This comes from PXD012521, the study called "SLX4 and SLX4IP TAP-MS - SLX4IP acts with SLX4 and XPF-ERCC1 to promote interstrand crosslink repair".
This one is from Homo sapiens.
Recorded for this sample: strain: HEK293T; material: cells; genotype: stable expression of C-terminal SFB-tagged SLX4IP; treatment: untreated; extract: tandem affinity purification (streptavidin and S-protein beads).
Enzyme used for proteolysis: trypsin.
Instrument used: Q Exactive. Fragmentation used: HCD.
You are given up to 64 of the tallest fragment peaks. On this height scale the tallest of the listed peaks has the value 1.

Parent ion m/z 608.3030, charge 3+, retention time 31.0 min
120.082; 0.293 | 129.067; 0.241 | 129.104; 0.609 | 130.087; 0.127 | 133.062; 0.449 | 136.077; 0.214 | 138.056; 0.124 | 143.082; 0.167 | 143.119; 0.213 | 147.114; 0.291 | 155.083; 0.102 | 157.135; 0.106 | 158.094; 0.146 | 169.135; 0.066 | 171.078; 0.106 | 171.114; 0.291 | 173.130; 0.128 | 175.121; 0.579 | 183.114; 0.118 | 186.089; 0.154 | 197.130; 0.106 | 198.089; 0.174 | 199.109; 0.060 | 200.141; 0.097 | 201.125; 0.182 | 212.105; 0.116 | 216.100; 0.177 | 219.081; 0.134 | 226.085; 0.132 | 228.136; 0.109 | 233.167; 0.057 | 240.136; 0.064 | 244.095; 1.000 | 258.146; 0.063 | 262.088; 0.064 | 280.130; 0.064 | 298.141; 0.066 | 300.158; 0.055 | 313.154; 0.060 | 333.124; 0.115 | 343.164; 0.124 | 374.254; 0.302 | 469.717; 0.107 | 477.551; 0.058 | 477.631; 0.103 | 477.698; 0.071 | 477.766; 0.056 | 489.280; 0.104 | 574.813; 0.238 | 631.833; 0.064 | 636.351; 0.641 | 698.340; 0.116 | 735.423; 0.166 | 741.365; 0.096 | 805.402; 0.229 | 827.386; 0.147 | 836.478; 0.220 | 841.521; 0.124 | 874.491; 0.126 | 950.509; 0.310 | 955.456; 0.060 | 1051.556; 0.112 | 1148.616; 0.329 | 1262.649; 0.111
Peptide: N(deam)QVAM(ox)NPTNTVFDAKR, 95%
PTMs: deamidation on N1 and oxidation on M5 | Monoisotopic mass: 1821.8679 Da | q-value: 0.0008 | Protein: Heat shock cognate 71 kDa protein (HSPA8, P11142) | Protein positions: 57-72 | Precursor neutral mass: 1821.887 Da | Residues the ladder does not order: N1-Q2, A4-M5, A14-K15
Ions assigned:
120.082; 0.293 (imm(F)) | 129.067; 0.241 (unknown) | 129.104; 0.609 (unknown) | 130.087; 0.127 (unknown) | 133.062; 0.449 (unknown) | 136.077; 0.214 (unknown) | 138.056; 0.124 (unknown) | 143.082; 0.167 (unknown) | 143.119; 0.213 (internal-VA-CO) | 147.114; 0.291 (unknown) | 155.083; 0.102 (unknown) | 157.135; 0.106 (unknown) | 158.094; 0.146 (y1-NH3) | 169.135; 0.066 (unknown) | 171.078; 0.106 (unknown) | 171.114; 0.291 (internal-VA) | 173.130; 0.128 (internal-TV-CO) | 175.121; 0.579 (y1) | 183.114; 0.118 (internal-TV-H2O) | 186.089; 0.154 (unknown) | 197.130; 0.106 (unknown) | 198.089; 0.174 (unknown) | 199.109; 0.060 (internal-PT) | 200.141; 0.097 (internal-AK) | 201.125; 0.182 (internal-TV) | 212.105; 0.116 (internal-NP) | 216.100; 0.177 (a2) | 219.081; 0.134 (internal-AM(ox)) | 226.085; 0.132 (b2-H2O) | 228.136; 0.109 (internal-QV) | 233.167; 0.057 (unknown) | 240.136; 0.064 (unknown) | 244.095; 1.000 (b2) | 258.146; 0.063 (unknown) | 262.088; 0.064 (internal-M(ox)N) | 280.130; 0.064 (unknown) | 298.141; 0.066 (unknown) | 300.158; 0.055 (unknown) | 313.154; 0.060 (internal-NPT) | 333.124; 0.115 (internal-AM(ox)N) | 343.164; 0.124 (b3) | 374.254; 0.302 (y3) | 469.717; 0.107 (unknown) | 477.551; 0.058 (unknown) | 477.631; 0.103 (unknown) | 477.698; 0.071 (unknown) | 477.766; 0.056 (unknown) | 489.280; 0.104 (y4) | 574.813; 0.238 (y10 2+) | 631.833; 0.064 (y11 2+) | 636.351; 0.641 (y5) | 698.340; 0.116 (unknown) | 735.423; 0.166 (y6) | 741.365; 0.096 (unknown) | 805.402; 0.229 (unknown) | 827.386; 0.147 (unknown) | 836.478; 0.220 (y7) | 841.521; 0.124 (unknown) | 874.491; 0.126 (unknown) | 950.509; 0.310 (y8) | 955.456; 0.060 (unknown) | 1051.556; 0.112 (y9) | 1148.616; 0.329 (y10) | 1262.649; 0.111 (y11)